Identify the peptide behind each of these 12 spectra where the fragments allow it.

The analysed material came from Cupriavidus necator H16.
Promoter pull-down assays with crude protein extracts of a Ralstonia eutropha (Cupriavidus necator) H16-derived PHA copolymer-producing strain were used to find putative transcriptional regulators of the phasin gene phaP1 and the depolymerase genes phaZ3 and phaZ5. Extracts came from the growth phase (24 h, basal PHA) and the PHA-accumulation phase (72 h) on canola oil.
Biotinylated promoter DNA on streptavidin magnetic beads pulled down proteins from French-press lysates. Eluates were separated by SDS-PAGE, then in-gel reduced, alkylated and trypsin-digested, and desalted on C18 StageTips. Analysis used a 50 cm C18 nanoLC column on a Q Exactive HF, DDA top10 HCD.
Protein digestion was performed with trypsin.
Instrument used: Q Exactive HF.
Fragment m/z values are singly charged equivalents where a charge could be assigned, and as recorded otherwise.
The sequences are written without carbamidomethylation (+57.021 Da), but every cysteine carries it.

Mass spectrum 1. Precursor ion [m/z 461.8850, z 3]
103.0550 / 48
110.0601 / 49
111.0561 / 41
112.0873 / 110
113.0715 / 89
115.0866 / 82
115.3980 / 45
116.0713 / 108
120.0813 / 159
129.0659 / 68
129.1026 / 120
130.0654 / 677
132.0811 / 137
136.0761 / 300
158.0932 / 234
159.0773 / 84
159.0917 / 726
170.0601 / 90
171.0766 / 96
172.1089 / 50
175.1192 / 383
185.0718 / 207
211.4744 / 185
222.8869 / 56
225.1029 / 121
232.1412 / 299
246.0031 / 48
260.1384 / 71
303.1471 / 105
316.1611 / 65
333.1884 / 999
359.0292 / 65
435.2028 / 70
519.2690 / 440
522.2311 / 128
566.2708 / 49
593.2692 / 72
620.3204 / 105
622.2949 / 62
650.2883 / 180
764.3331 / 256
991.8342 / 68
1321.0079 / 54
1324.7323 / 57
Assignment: YRDSAGNTWTGR (very strong)
Chemical formula: C58H86N20O20
Precursor mass error: +0.3 ppm
Intensity explained: 64%
Cleavages seen: 9 of 11
Species: Cupriavidus necator
Peak assignments:
ion	m/z
y3	333.19
imm. W	159.09
y4	519.27
y1	175.12
imm. Y	136.08
y2	232.14
b7	764.33
y1-NH3	158.09
b6	650.29
b4	522.23
imm. R-NH3	112.09
y5	620.32
b2-NH3	303.15
int SA	159.08
b5	593.27
y4^2	260.14
b3	435.20
int AG	129.07
y3-NH3	316.16
a6	622.29

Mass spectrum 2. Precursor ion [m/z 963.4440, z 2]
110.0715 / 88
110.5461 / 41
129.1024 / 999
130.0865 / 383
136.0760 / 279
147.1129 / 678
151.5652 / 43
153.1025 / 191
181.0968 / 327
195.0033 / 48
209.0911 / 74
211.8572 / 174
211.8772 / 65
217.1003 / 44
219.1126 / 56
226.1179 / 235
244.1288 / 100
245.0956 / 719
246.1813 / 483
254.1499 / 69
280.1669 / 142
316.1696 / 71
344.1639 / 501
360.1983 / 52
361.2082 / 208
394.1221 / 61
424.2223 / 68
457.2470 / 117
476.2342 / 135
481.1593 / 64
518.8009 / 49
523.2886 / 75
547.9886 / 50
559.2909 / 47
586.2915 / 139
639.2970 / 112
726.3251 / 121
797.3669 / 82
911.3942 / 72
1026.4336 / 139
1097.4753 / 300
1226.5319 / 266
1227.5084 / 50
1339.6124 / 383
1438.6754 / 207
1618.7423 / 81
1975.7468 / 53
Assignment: DKPM[Oxidation]VLEADNASYDDVK (very strong)
Chemical formula: C81H128N20O32S
Precursor mass error: +0.5 ppm
Intensity explained: 76%
Cleavages seen: 12 of 16
Species: Cupriavidus necator
Peak assignments:
ion	m/z
y1-H2O	129.10
int PM[Oxidation]	245.10
y1	147.11
int PM[Oxidation]V	344.16
y2	246.18
y1-NH3	130.09
y12	1339.61
y10	1097.48
imm. Y	136.08
b2-H2O	226.12
y3	361.21
y13	1438.68
int PM[Oxidation]VLE	586.29
y9	1026.43
y4	476.23
y6	726.33
int PM[Oxidation]VL	457.25
y5	639.30
b2	244.13
y7	797.37
b5-CH4SO	523.29
b4-CH4SO	424.22
int SYDD	481.16
int YDD	394.12
int PM[Oxidation]-CO	217.10

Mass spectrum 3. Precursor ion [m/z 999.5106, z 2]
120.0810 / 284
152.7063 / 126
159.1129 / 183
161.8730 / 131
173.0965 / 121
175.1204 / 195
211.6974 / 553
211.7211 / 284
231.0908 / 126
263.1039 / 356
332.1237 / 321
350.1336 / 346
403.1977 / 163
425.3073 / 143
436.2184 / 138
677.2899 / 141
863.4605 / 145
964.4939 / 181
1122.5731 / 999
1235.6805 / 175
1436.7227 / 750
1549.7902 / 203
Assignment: FDSVISNLGTTVTNLSSSR (very strong)
Chemical formula: C84H140N24O32
Precursor mass error: +0.0 ppm
Intensity explained: 68%
Cleavages seen: 10 of 18
Species: Cupriavidus necator
Peak assignments:
ion	m/z
y11	1122.57
y14	1436.72
b2	263.10
b3	350.13
b3-H2O	332.12
imm. F	120.08
y15	1549.79
y1	175.12
y9	964.49
y12	1235.68
y8	863.46
y4	436.22

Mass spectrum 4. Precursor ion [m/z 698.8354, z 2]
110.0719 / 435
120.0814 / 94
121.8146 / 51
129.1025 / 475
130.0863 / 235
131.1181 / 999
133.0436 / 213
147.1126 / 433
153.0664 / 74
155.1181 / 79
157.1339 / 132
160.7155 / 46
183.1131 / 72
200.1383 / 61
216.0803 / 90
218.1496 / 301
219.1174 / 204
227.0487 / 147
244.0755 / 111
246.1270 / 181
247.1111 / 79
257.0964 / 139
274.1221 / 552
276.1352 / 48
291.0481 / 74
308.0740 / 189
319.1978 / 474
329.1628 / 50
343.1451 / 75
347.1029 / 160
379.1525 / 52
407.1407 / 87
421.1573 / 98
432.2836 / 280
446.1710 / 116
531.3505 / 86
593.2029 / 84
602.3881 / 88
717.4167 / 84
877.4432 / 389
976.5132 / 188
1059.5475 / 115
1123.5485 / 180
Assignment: LCM[Oxidation]VCDAVITAK (very strong)
Chemical formula: C57H101N15O19S3
Precursor mass error: +0.2 ppm
Intensity explained: 65%
Cleavages seen: 10 of 11
Peak assignments:
ion	m/z
b2	274.12
y1-H2O	129.10
y3	319.20
y1	147.11
y8	877.44
y2	218.15
y4	432.28
y1-NH3	130.09
imm. C(cam)	133.04
int M[Oxidation]V-CO	219.12
int CM[Oxidation]	308.07
y9	976.51
a2	246.13
y10	1123.55
int CDA	347.10
int VCDA	446.17
y10-CH4SO	1059.55
b3	421.16
y6	602.39
int CM[Oxidation]V	407.14
y5	531.35
y7	717.42
int M[Oxidation]V	247.11
y2-H2O	200.14

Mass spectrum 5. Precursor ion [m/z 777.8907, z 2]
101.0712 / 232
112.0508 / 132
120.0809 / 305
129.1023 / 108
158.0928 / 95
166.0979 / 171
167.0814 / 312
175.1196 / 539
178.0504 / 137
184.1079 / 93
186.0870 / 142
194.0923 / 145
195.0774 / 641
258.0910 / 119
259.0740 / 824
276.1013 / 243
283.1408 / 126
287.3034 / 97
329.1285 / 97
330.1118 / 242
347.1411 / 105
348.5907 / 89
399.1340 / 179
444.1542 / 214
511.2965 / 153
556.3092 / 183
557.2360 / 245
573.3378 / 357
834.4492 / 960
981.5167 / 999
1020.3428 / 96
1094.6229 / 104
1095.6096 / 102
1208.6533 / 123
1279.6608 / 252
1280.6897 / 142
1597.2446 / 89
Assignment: QM[Oxidation]ANLFGGFPTSLR (strong)
Chemical formula: C69H107N19O20S
Precursor mass error: +0.5 ppm
Intensity explained: 67%
Cleavages seen: 6 of 13
Species: Cupriavidus necator
Peak assignments:
ion	m/z
y9	981.52
y8	834.45
b2-NH3	259.07
y1	175.12
y5	573.34
imm. F	120.08
b5-NH3	557.24
b2	276.10
b3-NH3	330.11
a1	101.07
b4-NH3	444.15
y5-NH3	556.31
int AN	186.09
b3-CH4SO	283.14
y11	1208.65
b2-H2O	258.09
b3	347.14
b3-H2O	329.13
y1-NH3	158.09

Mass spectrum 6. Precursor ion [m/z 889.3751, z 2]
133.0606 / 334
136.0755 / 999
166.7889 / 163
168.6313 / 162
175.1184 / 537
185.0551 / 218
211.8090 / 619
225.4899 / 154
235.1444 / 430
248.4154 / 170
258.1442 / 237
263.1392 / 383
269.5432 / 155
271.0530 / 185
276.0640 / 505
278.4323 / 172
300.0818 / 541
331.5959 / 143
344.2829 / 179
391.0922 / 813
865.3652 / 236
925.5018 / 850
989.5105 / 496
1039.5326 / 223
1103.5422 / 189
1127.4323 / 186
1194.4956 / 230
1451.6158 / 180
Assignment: VYSGLMDM[Oxidation]MTDDEVR (moderate) or VYSGLMDMM[Oxidation]TDDEVR (very weak)
Peak assignments (best match):
ion	m/z
imm. Y	136.08
y1	175.12
a2	235.14
b2	263.14
int SGL	258.14
y7	865.37
y9	1127.43
y13-CH4SO	1451.62

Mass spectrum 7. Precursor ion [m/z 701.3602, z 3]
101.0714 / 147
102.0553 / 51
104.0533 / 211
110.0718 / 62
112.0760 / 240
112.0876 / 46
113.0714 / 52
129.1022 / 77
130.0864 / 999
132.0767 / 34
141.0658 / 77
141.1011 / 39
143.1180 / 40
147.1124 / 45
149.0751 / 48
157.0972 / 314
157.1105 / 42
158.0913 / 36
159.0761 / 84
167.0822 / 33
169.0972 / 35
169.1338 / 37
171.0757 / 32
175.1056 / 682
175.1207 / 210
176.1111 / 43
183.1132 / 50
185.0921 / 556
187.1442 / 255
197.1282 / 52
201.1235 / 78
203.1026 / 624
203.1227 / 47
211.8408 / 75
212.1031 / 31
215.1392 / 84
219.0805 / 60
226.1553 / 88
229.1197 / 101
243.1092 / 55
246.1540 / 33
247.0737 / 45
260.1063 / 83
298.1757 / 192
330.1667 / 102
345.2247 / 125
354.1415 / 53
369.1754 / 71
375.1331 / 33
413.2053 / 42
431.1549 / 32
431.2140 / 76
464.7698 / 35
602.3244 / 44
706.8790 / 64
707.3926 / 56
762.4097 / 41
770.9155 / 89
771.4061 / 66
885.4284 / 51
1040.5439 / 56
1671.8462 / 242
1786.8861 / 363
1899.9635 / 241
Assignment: TTLDMQNQLEGLRQEVAR (weak) or TTIDMQNQLEGLRQEVAR (weak)
Peak assignments (best match):
ion	m/z
a2	175.11
b2	203.10
b2-H2O	185.09
y15	1786.89
int TL-CO	187.14
y14	1671.85
y16	1899.96
imm. M	104.05
y1	175.12
b3-H2O	298.18
imm. Q	101.07
y3	345.22
int TLD	330.17
y4-NH3^2	229.12
y13^2	770.92
int TL	215.14
int MQ	260.11
b4	431.21
y12^2	706.88
int DM-CO	219.08
y9-NH3	1040.54
int QN	243.11
int TL-H2O	197.13
imm. E	102.06
y15-NH3^2	885.43
imm. R-NH3	112.09
int DM	247.07
y5	602.32
a2+i	176.11
b4-H2O	413.21
y13-NH3^2	762.41
y1-NH3	158.09
y8^2	464.77
y2	246.15
int DMQ	375.13

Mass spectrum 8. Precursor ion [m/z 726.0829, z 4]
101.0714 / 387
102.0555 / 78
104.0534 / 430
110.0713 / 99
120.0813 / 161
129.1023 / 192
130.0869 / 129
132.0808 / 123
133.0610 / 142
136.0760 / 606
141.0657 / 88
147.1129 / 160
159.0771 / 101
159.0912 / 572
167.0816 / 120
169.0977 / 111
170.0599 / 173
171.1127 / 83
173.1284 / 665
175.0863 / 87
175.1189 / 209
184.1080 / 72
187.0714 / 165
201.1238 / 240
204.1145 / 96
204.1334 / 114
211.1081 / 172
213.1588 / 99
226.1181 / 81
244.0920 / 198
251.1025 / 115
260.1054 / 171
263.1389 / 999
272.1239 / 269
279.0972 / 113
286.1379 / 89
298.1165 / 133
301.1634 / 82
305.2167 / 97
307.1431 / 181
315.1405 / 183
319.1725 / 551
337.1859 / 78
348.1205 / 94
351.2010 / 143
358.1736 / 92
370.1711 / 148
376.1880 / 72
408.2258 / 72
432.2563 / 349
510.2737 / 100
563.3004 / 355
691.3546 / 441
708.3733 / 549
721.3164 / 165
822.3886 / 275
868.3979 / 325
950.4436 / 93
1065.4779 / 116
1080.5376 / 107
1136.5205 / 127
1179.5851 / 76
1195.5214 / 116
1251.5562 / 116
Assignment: WQDQSGQDKYSTEIVADQMQMLGSR (strong)
Chemical formula: C121H189N35O44S2
Precursor mass error: -1.5 ppm
Intensity explained: 39%
Cleavages seen: 10 of 24
Peak assignments:
ion	m/z
imm. Y	136.08
imm. W	159.09
y3	319.17
y6	691.35
imm. M	104.05
imm. Q	101.07
y5	563.30
y4	432.26
y7	822.39
y1	175.12
b2	315.14
b2-NH3	298.12
y10	1136.52
y9	1065.48
y8	950.44
int VAD	286.14
y3-H2O	301.16
imm. E	102.06

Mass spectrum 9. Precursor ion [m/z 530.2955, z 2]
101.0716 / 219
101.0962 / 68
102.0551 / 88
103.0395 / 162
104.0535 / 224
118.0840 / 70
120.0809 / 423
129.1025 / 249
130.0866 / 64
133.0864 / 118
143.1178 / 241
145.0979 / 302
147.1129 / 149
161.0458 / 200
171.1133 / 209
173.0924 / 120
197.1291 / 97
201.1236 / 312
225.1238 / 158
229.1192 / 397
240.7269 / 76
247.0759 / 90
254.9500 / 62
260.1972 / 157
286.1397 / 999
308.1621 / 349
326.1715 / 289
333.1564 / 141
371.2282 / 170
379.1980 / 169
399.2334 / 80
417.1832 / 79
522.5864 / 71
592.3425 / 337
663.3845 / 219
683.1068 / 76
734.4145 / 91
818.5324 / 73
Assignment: [Gln->pyro-Glu]-QLTAAGFQLK (very strong)
Chemical formula: C49H78N12O14
Precursor mass error: +0.4 ppm
Intensity explained: 44%
Cleavages seen: 6 of 9
Peak assignments:
ion	m/z
imm. F	120.08
b3-H2O	308.16
y5	592.34
b3	326.17
y1-H2O	129.10
imm. Q	101.07
y6	663.38
y3-NH3	371.23
b4-H2O	379.20
b2	225.12
y2	260.20
y1	147.11
int GFQ	333.16
a2	197.13
y7	734.41
y1-NH3	130.09

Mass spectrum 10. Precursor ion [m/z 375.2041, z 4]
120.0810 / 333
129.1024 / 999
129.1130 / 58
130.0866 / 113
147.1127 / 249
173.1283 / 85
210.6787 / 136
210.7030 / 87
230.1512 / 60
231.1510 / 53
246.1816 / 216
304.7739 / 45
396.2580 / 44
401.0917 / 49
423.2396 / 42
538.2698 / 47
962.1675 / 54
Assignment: KFFDITKEQDVK (strong)
Chemical formula: C69H108N16O21
Precursor mass error: -0.1 ppm
Intensity explained: 75%
Cleavages seen: 4 of 11
Species: Cupriavidus necator
Peak assignments:
ion	m/z
y1-H2O	129.10
imm. F	120.08
y1	147.11
y2	246.18
y1-NH3	130.09
b4	538.27
b3	423.24

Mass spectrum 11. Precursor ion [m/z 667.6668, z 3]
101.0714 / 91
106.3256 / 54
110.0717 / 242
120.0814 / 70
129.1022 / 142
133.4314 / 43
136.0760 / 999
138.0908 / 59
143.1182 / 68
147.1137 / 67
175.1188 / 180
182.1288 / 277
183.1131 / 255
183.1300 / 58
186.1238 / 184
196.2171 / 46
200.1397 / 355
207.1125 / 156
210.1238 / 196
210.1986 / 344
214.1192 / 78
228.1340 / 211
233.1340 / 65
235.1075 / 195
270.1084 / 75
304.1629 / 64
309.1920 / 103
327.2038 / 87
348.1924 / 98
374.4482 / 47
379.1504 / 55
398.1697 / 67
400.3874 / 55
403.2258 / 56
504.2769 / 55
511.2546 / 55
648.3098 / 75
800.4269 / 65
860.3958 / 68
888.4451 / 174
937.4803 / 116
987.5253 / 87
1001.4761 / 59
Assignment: QVVYPGDQLHM[Oxidation]NVTVER (strong)
Chemical formula: C86H137N25O28S
Precursor mass error: +0.0 ppm
Intensity explained: 57%
Cleavages seen: 7 of 16
Species: Cupriavidus necator
Peak assignments:
ion	m/z
imm. Y	136.08
a2	200.14
imm. H	110.07
b2	228.13
b2-H2O	210.12
int NV-CO	186.12
y1	175.12
y8-CH4SO	937.48
b3-H2O	309.19
a1	101.07
b3	327.20
int NV	214.12
int PGDQLH	648.31
int PGD	270.11
int PGDQ	398.17
y7-CH4SO	800.43
y2	304.16
y8	1001.48
y3	403.23
y4	504.28

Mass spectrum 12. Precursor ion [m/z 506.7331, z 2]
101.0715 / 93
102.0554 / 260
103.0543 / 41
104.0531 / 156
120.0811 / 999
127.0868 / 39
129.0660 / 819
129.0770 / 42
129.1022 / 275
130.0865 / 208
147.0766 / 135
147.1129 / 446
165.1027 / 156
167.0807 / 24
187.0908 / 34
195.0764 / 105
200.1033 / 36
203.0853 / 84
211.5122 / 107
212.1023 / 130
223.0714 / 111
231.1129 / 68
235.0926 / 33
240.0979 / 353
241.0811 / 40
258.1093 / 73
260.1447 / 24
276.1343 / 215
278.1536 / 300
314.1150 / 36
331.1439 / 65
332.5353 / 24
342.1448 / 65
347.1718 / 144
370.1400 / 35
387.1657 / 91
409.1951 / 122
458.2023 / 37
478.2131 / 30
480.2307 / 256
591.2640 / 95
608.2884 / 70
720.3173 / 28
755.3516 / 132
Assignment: EQFQAMMK (very strong)
Chemical formula: C43H69N11O13S2
Precursor mass error: -0.1 ppm
Intensity explained: 69%
Cleavages seen: 6 of 7
Species: Cupriavidus necator
Peak assignments:
ion	m/z
imm. F	120.08
y1	147.11
b2-H2O	240.10
y2	278.15
y1-H2O	129.10
a1	102.06
y4	480.23
int QF	276.13
y1-NH3	130.09
imm. M	104.05
int FQA	347.17
y6	755.35
y3	409.20
y5-NH3	591.26
imm. Q	101.07
b3-H2O	387.17
int AM	203.09
b2	258.11
y5	608.29
int QAM	331.14
b2-NH3	241.08
int QA	200.10
int FQAM	478.21
y2-H2O	260.14